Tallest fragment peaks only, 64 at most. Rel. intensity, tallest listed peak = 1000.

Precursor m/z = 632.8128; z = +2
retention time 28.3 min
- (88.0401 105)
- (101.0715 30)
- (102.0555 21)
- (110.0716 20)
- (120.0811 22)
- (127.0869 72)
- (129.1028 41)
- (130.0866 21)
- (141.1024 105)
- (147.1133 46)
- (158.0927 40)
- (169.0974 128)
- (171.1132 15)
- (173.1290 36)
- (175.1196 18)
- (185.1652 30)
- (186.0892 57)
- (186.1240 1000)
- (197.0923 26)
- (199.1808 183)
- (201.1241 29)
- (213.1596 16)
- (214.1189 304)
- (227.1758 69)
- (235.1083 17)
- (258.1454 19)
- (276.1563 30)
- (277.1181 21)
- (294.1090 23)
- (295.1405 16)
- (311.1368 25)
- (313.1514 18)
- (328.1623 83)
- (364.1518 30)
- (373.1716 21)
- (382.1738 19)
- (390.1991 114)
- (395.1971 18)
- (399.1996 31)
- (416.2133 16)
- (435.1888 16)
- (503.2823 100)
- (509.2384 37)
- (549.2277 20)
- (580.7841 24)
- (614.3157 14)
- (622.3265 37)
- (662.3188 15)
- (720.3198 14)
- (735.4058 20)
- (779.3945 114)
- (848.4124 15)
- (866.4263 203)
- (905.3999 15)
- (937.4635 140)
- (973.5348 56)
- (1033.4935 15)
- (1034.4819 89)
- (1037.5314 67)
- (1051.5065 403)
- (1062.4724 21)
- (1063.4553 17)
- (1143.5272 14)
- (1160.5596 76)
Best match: NVNASFELNEK
P(correct): 99%
Also possible: none found
Modified residues: none; Formula: C54H85N15O20; Calculated monoisotopic mass: 1263.6095 Da; Error: +1.2 ppm; Cleavages seen: 8 of 10; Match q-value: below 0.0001; Protein match: Nucleotide-binding protein plu3881 (plu3881, Q7N0K1); Taxon: Photorhabdus laumondii; Order not shown by the fragments: N1-V2, F6-E7
Peak labels:
- (88.0401 105) [?]
- (101.0715 30) [?]
- (102.0555 21) [imm. E]
- (110.0716 20) [?]
- (120.0811 22) [imm. F]
- (127.0869 72) [?]
- (129.1028 41) [y1-H2O]
- (130.0866 21) [y1-NH3]
- (141.1024 105) [?]
- (147.1133 46) [y1]
- (158.0927 40) [internal-NA-CO]
- (169.0974 128) [?]
- (171.1132 15) [?]
- (173.1290 36) [?]
- (175.1196 18) [?]
- (185.1652 30) [?]
- (186.0892 57) [internal-NA]
- (186.1240 1000) [a2]
- (197.0923 26) [b2-NH3]
- (199.1808 183) [?]
- (201.1241 29) [?]
- (213.1596 16) [?]
- (214.1189 304) [b2]
- (227.1758 69) [?]
- (235.1083 17) [internal-SF]
- (258.1454 19) [y2-H2O]
- (276.1563 30) [y2]
- (277.1181 21) [internal-FE]
- (294.1090 23) [?]
- (295.1405 16) [?]
- (311.1368 25) [b3-NH3]
- (313.1514 18) [?]
- (328.1623 83) [b3]
- (364.1518 30) [internal-SFE]
- (373.1716 21) [y3-NH3]
- (382.1738 19) [b4-NH3]
- (390.1991 114) [y3]
- (395.1971 18) [?]
- (399.1996 31) [b4]
- (416.2133 16) [?]
- (435.1888 16) [internal-ASFE]
- (503.2823 100) [y4]
- (509.2384 37) [?]
- (549.2277 20) [?]
- (580.7841 24) [?]
- (614.3157 14) [y5-H2O]
- (622.3265 37) [?]
- (662.3188 15) [?]
- (720.3198 14) [?]
- (735.4058 20) [?]
- (779.3945 114) [y6]
- (848.4124 15) [y7-H2O]
- (866.4263 203) [y7]
- (905.3999 15) [?]
- (937.4635 140) [y8]
- (973.5348 56) [?]
- (1033.4935 15) [y9-H2O]
- (1034.4819 89) [y9-NH3]
- (1037.5314 67) [?]
- (1051.5065 403) [y9]
- (1062.4724 21) [?]
- (1063.4553 17) [?]
- (1143.5272 14) [?]
- (1160.5596 76) [?]

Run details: The sample comes from Photorhabdus laumondii. Digestion was done with trypsin. The instrument in this experiment was Q Exactive.